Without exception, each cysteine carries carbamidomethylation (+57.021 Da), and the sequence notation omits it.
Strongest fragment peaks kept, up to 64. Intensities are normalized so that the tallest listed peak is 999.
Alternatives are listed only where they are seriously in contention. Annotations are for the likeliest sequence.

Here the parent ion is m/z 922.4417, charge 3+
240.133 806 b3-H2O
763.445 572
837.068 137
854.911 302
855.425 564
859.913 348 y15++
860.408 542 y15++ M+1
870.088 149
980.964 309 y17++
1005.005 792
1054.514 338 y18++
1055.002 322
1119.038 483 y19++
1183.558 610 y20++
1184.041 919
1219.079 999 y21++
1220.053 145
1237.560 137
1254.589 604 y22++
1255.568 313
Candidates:
#1 ASVAAEEFLEHANQEAEHADKLAER, probability 90%
Molecular formula: C117H181N35O43; Theoretical neutral mass: 2764.3052 Da; Precursor error: -0.7 ppm; Species: Pseudomonas putida; Precursor neutral mass: 2764.303 Da; Order taken from the database: A1-V3, L9-E10, H11-R25

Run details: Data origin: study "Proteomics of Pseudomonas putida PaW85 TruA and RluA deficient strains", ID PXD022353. The sample was taken from Pseudomonas putida KT2440. Enzymatic digestion was performed using trypsin. Instrument used: LTQ Orbitrap XL.